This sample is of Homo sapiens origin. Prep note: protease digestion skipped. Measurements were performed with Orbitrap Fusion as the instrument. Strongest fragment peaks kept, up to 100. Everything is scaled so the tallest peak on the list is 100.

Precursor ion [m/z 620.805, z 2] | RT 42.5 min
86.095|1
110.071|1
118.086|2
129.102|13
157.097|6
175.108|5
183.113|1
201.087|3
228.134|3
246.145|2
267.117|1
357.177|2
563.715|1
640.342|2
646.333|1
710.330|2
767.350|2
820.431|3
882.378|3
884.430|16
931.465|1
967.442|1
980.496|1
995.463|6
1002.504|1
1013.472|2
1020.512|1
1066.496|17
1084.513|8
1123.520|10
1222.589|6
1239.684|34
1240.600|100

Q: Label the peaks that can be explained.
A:
118.086  y1 +V
175.108  y2 +G
246.145  y3 +A
640.342  y7
884.430  y9 +PM(+15.99)
1013.472  y10 +E
1084.513  y11 +A
157.097  b2 +GV
228.134  b3 +A
357.177  b4 +E
882.378  b9
995.463  b10 +L
1066.496  b11 +A
1123.520  b12 +G
820.431  y9-64
1020.512  y11-64
931.465  b10-64
1002.504  b11-64
129.102  a2
1240.600  prec
86.095  imm(L/I)
110.071  imm(H)

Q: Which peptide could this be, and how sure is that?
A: GVAEPM(+15.99)HGSLAGV
Confidence: 99%
Competing matches: none in contention

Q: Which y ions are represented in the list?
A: y1, y2, y3, y7, y9, y10 and y11.

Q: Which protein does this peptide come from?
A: Activity-dependent neuroprotector homeobox protein (ADNP, Q9H2P0), residues 1083 to 1095.

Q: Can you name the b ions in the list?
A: b2, b3, b4, b9, b10, b11 and b12.

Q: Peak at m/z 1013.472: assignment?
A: Ion: y10. m/z: 1013.472. Corresponds to the last 10 residues (EPMHGSLAGV), charge 1+.